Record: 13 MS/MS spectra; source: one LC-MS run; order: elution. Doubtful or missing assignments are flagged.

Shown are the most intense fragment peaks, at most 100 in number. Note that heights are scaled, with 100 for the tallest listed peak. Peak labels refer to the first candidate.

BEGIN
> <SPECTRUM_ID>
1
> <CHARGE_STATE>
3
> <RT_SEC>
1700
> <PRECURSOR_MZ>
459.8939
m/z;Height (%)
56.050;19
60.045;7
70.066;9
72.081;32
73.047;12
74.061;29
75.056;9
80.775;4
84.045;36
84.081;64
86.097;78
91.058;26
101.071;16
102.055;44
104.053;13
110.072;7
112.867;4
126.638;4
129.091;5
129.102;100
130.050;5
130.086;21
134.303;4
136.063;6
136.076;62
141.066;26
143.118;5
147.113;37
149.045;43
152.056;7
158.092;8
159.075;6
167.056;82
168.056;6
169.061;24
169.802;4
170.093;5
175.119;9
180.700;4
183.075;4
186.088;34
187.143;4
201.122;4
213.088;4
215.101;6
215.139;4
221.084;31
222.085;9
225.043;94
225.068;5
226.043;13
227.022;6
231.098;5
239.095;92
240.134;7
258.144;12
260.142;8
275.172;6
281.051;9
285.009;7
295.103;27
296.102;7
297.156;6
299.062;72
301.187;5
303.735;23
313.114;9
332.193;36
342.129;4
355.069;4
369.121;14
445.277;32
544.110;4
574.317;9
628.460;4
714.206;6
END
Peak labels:
147.113  y1 +K
74.061  y1(2+)
275.172  y2 +Q
332.193  y3 +G
445.277  y4 +L
574.317  y5 +E
186.088  b2 +AN
129.102  y1-H2O
130.086  y1-NH3
258.144  y2-NH3
169.061  b2-NH3
158.092  a2
84.045  imm. E-H2O
84.081  imm. K-NH3
86.097  imm. L/I
101.071  imm. Q
102.055  imm. E
104.053  imm. M
Best match: ANMKEETELGQK
How sure: probable
Modifications: none; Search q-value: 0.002; Observed mass: 1376.660 Da; Order not shown by the fragments: A1-N2, M3-T7

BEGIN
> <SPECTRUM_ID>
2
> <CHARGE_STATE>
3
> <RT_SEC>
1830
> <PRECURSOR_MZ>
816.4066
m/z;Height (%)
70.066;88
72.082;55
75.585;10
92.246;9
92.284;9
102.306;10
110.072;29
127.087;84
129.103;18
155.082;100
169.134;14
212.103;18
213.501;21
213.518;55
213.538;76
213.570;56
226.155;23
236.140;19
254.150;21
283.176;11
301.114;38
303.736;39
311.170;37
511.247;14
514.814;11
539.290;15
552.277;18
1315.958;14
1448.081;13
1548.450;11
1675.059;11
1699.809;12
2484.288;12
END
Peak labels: none
Best match: not identified
Observed mass: 2446.198 Da

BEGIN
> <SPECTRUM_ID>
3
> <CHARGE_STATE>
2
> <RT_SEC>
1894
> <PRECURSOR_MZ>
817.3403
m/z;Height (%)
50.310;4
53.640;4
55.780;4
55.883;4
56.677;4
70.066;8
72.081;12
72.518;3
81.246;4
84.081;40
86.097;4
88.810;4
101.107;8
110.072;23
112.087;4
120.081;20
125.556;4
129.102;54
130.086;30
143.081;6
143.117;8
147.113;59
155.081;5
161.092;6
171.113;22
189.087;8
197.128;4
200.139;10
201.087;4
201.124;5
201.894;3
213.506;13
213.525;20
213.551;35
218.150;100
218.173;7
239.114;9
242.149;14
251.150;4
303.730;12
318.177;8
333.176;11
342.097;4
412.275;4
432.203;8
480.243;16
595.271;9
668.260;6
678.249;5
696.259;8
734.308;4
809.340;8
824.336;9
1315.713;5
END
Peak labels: none
Best match: no confident match
Observed mass: 1632.666 Da

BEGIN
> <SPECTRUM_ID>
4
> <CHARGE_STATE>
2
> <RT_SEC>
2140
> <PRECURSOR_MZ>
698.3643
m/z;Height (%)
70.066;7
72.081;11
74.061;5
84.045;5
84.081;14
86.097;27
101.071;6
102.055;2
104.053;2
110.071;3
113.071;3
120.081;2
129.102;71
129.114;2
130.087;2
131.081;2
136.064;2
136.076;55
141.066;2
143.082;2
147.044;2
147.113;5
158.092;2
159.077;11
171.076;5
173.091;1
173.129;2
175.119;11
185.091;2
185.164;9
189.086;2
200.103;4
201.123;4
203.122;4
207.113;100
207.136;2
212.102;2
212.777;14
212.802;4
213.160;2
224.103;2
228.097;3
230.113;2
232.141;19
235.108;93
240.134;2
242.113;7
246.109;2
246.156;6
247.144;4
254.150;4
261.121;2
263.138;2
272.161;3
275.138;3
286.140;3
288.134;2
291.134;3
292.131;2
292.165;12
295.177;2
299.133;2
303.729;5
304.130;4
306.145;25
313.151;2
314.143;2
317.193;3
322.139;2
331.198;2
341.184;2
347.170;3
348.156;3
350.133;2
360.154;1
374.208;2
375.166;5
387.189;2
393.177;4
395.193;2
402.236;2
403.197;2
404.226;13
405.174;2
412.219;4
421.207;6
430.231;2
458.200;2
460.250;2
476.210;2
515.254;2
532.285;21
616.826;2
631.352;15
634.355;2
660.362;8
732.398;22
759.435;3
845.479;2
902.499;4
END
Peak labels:
175.119  y1 +R
232.141  y2 +G
347.170  y3 +D
460.250  y4 +L
660.362  y6 +TV
759.435  y7 +V
616.826  y11(2+)
292.165  b2 +YK
421.207  b3 +E
158.092  y1-NH3
275.138  b2-NH3
403.197  b3-H2O
286.140  LDG internal
72.081  imm. V
74.061  imm. T
84.045  imm. E-H2O
84.081  imm. K-NH3
86.097  imm. L/I
102.055  imm. E
129.114  imm. R
136.076  imm. Y
Best match: YKETDVTVLDGR
How sure: probable
Modifications: none; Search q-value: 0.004; Observed mass: 1394.714 Da; Order not shown by the fragments: T4-D5, T7-V8

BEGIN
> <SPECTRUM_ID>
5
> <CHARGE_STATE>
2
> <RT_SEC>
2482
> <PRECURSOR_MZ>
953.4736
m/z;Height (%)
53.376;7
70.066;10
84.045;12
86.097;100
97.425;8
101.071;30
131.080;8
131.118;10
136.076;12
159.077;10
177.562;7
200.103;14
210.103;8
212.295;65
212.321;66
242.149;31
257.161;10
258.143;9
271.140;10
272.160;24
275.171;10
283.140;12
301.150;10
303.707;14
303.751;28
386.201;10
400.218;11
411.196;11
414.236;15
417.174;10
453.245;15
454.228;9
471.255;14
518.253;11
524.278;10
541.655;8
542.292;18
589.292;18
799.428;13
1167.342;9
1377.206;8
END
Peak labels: none
Best match: none found
Observed mass: 1904.933 Da

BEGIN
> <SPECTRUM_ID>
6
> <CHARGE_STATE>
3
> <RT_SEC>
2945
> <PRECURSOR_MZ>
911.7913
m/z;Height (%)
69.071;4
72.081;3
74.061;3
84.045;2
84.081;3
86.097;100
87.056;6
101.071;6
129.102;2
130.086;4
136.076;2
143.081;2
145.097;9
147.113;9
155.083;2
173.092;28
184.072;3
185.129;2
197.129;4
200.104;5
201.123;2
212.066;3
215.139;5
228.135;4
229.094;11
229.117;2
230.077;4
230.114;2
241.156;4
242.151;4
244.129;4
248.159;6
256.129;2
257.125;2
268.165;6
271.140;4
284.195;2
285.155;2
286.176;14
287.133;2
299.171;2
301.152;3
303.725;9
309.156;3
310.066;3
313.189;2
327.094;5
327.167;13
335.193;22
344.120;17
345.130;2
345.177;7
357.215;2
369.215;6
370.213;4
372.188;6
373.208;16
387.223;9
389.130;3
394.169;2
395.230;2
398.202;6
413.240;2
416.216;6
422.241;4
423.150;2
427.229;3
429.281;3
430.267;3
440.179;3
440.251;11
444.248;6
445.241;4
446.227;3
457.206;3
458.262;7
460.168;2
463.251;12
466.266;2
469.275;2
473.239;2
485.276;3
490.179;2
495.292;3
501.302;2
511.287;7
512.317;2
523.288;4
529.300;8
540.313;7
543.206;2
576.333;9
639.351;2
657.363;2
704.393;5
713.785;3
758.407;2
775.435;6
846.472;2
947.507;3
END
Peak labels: none
Best match: no confident match
Observed mass: 2732.352 Da

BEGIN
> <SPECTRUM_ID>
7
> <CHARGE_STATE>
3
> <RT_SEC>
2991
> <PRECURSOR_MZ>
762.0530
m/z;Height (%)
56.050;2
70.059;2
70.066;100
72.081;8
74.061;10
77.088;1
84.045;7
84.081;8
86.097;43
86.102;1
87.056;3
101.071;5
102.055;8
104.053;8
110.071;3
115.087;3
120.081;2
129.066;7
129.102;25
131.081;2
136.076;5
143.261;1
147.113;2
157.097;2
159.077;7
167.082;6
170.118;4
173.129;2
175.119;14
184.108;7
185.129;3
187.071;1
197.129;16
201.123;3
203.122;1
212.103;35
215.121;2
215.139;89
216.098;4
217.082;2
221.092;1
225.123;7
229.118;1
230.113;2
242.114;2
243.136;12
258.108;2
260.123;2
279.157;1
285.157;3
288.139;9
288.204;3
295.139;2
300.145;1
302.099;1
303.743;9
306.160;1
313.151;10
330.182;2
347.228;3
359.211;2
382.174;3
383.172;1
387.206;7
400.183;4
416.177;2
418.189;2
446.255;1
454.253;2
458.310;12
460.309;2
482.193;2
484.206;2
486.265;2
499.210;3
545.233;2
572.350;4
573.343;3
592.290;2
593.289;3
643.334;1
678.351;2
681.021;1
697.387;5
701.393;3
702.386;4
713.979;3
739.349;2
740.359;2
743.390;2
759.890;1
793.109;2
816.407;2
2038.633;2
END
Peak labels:
175.119  y1 +R
288.204  y2 +I
458.310  y4 +GI
572.350  y5 +N
701.393  y6 +E
816.407  y7 +D
243.136  b2 +EI
225.123  b2-H2O
102.055  a1
215.139  a2
131.081  TG-CO internal
159.077  TG internal
184.108  PN-CO internal
187.071  GE internal
201.123  DL-CO internal
212.103  PN internal
216.098  NT internal
229.118  DL internal
230.113  EQ-CO internal
258.108  EQ internal
285.157  NGI internal
295.139  PNT-H2O internal
313.151  PNT internal
70.066  imm. P
74.061  imm. T
84.045  imm. E-H2O
84.081  imm. K-NH3
86.097  imm. L/I
87.056  imm. N
101.071  imm. Q
Best match: EIPNTGEEQLKDLDENGIIR selected as M+1
How sure: outside chance
Could also be: GTGTYVWPATSSAERFERIR (outside chance)
The fragments do not clearly separate these candidates.
Observed mass: 2283.137 Da (M+1 peak)

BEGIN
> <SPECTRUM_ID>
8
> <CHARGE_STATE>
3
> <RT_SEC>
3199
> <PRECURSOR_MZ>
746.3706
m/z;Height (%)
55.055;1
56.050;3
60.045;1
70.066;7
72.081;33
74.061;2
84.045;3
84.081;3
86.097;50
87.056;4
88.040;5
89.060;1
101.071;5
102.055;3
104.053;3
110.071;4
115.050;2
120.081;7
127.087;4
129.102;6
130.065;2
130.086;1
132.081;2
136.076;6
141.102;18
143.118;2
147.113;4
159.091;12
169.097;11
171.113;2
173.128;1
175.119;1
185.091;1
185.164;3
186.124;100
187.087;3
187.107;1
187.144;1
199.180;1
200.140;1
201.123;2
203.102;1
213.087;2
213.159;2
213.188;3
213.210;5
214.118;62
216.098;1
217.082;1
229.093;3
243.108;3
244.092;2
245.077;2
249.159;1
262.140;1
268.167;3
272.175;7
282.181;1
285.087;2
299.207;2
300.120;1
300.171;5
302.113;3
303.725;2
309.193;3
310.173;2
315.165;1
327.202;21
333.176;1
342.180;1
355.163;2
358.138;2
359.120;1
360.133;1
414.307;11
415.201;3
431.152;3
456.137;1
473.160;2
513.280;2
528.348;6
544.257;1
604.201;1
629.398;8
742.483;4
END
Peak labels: none
Best match: unidentified
Observed mass: 2236.090 Da

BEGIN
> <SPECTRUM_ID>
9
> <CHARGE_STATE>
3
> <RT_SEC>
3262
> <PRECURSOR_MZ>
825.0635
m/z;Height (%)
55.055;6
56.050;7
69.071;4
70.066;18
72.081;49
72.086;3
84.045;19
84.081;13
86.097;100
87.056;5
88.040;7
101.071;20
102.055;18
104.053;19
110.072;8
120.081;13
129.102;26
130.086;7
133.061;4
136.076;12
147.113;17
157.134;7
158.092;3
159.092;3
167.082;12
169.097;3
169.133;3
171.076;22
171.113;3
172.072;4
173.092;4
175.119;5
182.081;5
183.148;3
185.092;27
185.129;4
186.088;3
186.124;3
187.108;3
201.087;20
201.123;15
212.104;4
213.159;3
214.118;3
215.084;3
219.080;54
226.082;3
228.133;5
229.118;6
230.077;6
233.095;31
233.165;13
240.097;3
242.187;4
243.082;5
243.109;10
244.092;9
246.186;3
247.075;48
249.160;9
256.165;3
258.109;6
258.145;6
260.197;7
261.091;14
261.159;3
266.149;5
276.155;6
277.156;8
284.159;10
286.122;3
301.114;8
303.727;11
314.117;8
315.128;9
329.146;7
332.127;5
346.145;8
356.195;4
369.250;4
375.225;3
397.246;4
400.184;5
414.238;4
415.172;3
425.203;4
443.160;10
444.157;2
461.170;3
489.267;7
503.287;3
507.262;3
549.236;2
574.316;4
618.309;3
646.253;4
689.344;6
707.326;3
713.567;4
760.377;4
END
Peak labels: none
Best match: none found
Observed mass: 2472.169 Da
A peptide near this m/z would explain some peaks: EMAEMGVHNVQEAIDQAENVEK/3 at m/z 824.38, with y1 147.113, b2 261.091, y2 276.155, b3 332.127, y3 375.225, b4 461.170, y4 489.267, y5 618.309, y6 689.344

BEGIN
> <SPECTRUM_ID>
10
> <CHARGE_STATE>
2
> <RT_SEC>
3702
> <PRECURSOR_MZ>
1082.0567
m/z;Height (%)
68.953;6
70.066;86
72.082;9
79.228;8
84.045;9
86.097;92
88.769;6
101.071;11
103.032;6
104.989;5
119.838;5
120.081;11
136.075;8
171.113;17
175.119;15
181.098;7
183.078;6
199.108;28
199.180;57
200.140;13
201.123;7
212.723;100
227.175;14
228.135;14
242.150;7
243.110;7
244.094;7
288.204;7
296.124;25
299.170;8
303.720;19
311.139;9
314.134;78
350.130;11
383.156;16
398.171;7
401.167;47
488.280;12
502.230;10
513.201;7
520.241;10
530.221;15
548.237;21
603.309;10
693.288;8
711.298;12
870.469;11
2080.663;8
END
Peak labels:
175.119  y1 +R
288.204  y2 +I
488.280  y4 +EA
603.309  y5 +D
870.469  y8 +PAV
227.175  b2 +LI
199.180  a2
296.124  PTD-H2O internal
314.134  PTD internal
398.171  SFY internal
401.167  PTDS internal
513.201  DSFY internal
520.241  YIQD internal
548.237  PTDSF internal
711.298  PTDSFY internal
70.066  imm. P
72.082  imm. V
84.045  imm. E-H2O
86.097  imm. L/I
101.071  imm. Q
120.081  imm. F
136.075  imm. Y
Best match: LIPTDSFYIQDPAVDEAIR
How sure: favoured
Observed mass: 2162.099 Da

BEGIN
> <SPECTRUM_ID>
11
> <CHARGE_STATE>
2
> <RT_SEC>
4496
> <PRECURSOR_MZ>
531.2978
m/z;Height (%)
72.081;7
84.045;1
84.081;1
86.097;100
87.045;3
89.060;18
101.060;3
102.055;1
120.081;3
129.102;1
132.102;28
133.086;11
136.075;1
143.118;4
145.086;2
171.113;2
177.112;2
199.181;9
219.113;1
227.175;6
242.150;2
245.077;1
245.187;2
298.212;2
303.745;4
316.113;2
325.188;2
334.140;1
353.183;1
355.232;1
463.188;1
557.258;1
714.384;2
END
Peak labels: none
Best match: unassigned
Observed mass: 1060.581 Da

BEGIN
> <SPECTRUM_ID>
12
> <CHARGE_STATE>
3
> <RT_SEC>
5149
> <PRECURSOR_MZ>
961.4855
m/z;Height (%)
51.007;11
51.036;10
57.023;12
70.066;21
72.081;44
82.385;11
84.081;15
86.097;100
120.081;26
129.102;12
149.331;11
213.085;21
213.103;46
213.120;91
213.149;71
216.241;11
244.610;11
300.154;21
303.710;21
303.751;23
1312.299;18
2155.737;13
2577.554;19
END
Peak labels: none
Best match: unidentified
Observed mass: 2881.435 Da

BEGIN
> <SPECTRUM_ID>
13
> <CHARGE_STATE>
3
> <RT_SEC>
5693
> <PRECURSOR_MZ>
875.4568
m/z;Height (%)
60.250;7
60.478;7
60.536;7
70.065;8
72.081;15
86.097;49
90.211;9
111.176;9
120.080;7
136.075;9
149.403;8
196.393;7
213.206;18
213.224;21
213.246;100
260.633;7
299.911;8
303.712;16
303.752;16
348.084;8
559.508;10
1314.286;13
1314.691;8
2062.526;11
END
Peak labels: none
Best match: no reliable match
Observed mass: 2623.349 Da

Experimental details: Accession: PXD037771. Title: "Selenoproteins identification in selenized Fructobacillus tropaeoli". The sample comes from Fructobacillus tropaeoli. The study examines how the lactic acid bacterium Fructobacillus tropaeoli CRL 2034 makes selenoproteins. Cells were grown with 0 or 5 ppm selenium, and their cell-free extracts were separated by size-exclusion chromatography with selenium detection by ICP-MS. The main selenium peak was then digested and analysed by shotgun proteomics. The sample: strain: CRL 2034; material: cell-free extract; medium: MRSf; time: 24 h growth; extract: size-exclusion chromatography selenium peak fraction, trypsin digest. For digestion, trypsin was used. Data were collected with HCD fragmentation on Q Exactive HF.